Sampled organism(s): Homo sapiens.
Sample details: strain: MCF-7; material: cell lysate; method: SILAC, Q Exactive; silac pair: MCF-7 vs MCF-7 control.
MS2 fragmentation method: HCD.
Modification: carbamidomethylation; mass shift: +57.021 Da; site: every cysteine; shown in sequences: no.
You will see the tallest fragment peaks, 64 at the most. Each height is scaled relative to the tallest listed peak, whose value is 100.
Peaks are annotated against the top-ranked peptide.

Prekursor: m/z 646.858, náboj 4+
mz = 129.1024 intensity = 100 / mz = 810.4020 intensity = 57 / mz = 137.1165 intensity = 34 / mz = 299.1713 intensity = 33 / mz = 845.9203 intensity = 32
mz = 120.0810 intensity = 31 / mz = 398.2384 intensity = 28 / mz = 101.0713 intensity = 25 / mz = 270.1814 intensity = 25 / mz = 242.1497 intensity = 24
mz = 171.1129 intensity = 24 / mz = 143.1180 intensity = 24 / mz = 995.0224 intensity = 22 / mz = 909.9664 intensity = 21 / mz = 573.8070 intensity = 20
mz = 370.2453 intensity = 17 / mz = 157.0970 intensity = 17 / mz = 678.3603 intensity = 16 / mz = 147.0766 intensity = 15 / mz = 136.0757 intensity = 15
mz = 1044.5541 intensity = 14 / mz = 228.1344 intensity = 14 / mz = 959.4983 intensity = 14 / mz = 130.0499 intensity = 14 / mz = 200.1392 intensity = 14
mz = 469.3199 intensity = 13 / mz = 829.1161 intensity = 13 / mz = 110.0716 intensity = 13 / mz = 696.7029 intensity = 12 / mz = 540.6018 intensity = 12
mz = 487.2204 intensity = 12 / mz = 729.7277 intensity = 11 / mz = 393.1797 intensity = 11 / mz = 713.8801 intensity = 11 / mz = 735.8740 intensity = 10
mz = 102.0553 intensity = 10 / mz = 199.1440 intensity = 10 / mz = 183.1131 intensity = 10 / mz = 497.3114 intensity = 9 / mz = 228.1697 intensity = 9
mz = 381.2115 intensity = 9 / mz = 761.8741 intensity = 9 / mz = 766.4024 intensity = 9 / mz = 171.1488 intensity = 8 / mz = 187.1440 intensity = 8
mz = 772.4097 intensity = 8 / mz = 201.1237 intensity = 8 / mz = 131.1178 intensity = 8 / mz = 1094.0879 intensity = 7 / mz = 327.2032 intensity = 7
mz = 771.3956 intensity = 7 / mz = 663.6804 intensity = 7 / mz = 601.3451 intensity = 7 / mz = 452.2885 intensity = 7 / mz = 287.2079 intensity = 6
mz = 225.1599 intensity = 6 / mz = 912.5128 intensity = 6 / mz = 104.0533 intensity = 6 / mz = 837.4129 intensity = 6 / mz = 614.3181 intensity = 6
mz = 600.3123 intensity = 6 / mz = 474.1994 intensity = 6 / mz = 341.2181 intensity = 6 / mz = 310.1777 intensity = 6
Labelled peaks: 393.1797 is y3 +KDM; 573.8070 is y9++; 761.8741 is y13++; 810.4020 is y14++ +P; 540.6018 is y14+++; 845.9203 is y15++ +A; 909.9664 is y16++ +K; 959.4983 is y17++ +V; 995.0224 is y18++ +A; 663.6804 is y18+++; 1044.5541 is y19++ +V; 696.7029 is y19+++; 1094.0879 is y20++ +V; 729.7277 is y20+++; 772.4097 is y21+++ +Q; 829.1161 is y23+++ +GL; 157.0970 is b2 +VG; 270.1814 is b3 +L; 398.2384 is b4 +Q; 497.3114 is b5 +V; 837.4129 is y15-NH3++; 381.2115 is b4-NH3; 129.1024 is a2; 370.2453 is a4; 143.1180 is internal GL-CO; 171.1129 is internal GL; 171.1488 is internal VV-CO; 199.1440 is internal VV; 200.1392 is internal KA; 228.1344 is internal QV; 228.1697 is internal VK; 242.1497 is internal LQ; 299.1713 is internal GLQ; 327.2032 is internal QVV; 341.2181 is internal LQV; 474.1994 is internal PGFGD; 101.0713 is imm. Q; 104.0533 is imm. M; 120.0810 is imm. F
Peptide matches:
1. VGLQVVAVKAPGFGDNRKNQLKDM, probability 0.99
Mods: none | Calculated mass: 2583.3955 Da | Explained intensity: 73% | Protein: 60 kDa heat shock protein, mitochondrial (HSPD1, P10809) | Protein's organism: Homo sapiens | Residues whose order the peaks leave open: G12-D15, N16-L21, K22-M24